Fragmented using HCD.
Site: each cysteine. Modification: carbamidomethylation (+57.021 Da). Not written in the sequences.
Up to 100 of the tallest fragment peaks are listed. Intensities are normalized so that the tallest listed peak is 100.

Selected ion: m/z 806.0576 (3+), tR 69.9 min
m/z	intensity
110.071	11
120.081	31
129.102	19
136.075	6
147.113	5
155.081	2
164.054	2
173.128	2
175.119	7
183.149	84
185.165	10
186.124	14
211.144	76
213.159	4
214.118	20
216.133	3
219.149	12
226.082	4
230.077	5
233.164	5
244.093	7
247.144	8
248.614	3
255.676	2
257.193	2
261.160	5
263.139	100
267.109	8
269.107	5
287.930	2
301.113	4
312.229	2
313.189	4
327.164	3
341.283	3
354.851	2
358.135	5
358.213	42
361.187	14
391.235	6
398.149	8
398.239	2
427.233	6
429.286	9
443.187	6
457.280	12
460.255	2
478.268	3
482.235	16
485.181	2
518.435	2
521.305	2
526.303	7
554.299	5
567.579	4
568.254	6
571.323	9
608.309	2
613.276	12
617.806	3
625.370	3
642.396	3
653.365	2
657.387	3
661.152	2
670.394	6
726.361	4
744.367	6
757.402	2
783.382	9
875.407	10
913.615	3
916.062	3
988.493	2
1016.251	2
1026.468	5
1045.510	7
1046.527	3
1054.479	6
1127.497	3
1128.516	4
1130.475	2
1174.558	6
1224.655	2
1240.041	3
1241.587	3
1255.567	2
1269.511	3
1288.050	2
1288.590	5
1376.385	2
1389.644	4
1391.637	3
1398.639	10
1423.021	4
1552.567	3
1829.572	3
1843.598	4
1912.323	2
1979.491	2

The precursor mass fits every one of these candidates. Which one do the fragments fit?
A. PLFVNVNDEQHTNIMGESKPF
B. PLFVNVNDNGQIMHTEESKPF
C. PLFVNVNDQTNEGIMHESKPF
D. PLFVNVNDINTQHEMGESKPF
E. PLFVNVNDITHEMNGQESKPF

PLFVNVNDQTNEGIMHESKPF, candidate C. Matched fragment ions of the b and y series: 8 for A, 8 for B, 15 for C, 8 for D and 8 for E.

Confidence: 99%
Ion assignments: 263.139 [y2] | 183.149 [a2] | 211.144 [b2] | 358.213 [b3] | 120.081 [imm F] | 214.118 [int(VN)] | 482.235 [int(HESK)] | 361.187 [int(FVN)] | 186.124 [int(VN-28)] | 457.280 [b4] | 219.149 [int(FV-28)] | 110.071 [imm H] | 875.407 [y7] | 429.286 [a4] | 571.323 [b5] | 247.144 [int(FV)] | 398.149 [int(MHE)] | 267.109 [int(HE)] | 1045.510 [y9] | 244.093 [int(DQ)] | 1174.558 [y10] | 391.235 [y3] | 744.367 [y6] | 427.233 [int(VNVN)] | 443.187 [int(NVND)] | 670.394 [b6] | 261.160 [int(LF)] | 230.077 [int(ND)] | 269.107 [int(MH)] | 233.164 [int(LF-28)] | 358.135 [int(NDQ)] | 554.299 [b5-17] | 1288.590 [y11] | 1389.644 [y12] | 313.189 [int(VNV)] | 301.113 [int(NEG)] | 726.361 [y6-18] | 642.396 [a6] | 216.133 [int(SK)] | 478.268 [y4] | 460.255 [y4-18] | 988.493 [y8] | 653.365 [b6-17] | 485.181 [int(MHES)]